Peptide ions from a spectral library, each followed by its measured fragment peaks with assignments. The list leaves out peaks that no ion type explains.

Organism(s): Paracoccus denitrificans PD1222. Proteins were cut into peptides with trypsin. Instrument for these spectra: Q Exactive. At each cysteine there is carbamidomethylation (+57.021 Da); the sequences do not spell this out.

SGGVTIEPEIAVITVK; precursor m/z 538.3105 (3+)
(129.103 62) <y1-H2O>
(130.087 11) <y1-NH3>
(145.062 20) <b2>
(147.113 24) <y1>
(202.082 56) <b3>
(273.157 21) <a4>
(301.152 18) <b4>
(340.186 13) <IEP internal>
(347.230 24) <y3>
(384.188 26) <b5-H2O>
(402.200 42) <b5>
(411.228 15) <PEIA internal>
(460.316 42) <y4>
(485.302 27) <y9++>
(497.273 25) <b6-H2O>
(559.379 22) <y5>
(630.420 100) <y6>
(743.504 60) <y7>
(872.542 16) <y8>
(969.602 56) <y9>
Confidence: 99%

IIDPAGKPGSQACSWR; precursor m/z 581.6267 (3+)
(141.102 8) <PA-CO internal>
(169.097 12) <PA internal>
(175.119 7) <y1>
(185.092 8) <DP-CO internal>
(186.124 33) <GK internal>
(199.181 77) <a2>
(201.124 2) <ID-CO internal>
(213.087 11) <DP internal>
(226.119 11) <PAG internal>
(227.176 21) <b2>
(229.118 4) <ID internal>
(257.161 7) <AGK internal>
(284.124 13) <DPA internal>
(341.146 12) <DPAG internal>
(342.203 11) <b3>
(354.214 17) <PAGK internal>
(448.233 2) <y3>
(467.896 10) <y13+++>
(524.736 11) <y9++>
(588.782 4) <y10++>
(608.261 4) <y4>
(617.294 7) <y11++>
(652.812 9) <y12++>
(679.296 5) <y5>
(701.339 34) <y13++>
(758.853 10) <y14++>
(807.358 3) <y6>
(894.394 2) <y7>
(951.410 5) <y8>
(1031.439 3) <y9-NH3>
(1048.464 100) <y9>
(1176.562 2) <y10>
(1233.583 5) <y11>
(1304.625 2) <y12>
Confidence: 99%

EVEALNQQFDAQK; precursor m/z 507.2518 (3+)
(120.081 67) <imm F>
(129.103 50) <y1-H2O>
(130.086 25) <y1-NH3>
(147.113 54) <y1>
(157.134 25) <AL-CO internal>
(159.077 11) <DA-CO internal>
(173.092 39) <EA-CO internal>
(183.077 15) <EA-H2O internal>
(185.129 15) <AL internal>
(187.072 14) <DA internal>
(200.103 15) <AQ internal>
(201.087 100) <EA internal>
(201.124 78) <a2>
(211.108 73) <b2-H2O>
(228.135 19) <LN internal>
(229.117 25) <b2>
(243.109 25) <NQ internal>
(257.161 16) <y2-H2O>
(258.145 30) <y2-NH3>
(263.101 21) <FD internal>
(275.171 18) <y2>
(314.172 25) <EAL internal>
(334.141 11) <FDA internal>
(340.151 74) <b3-H2O>
(346.210 49) <y3>
(358.163 19) <b3>
(411.188 50) <b4-H2O>
(429.198 29) <b4>
(461.237 66) <y4>
(524.273 10) <b5-H2O>
(542.283 14) <b5>
(608.306 90) <y5>
(719.339 30) <y6-NH3>
(736.363 29) <y6>
(847.401 23) <y7-NH3>
Confidence: 99%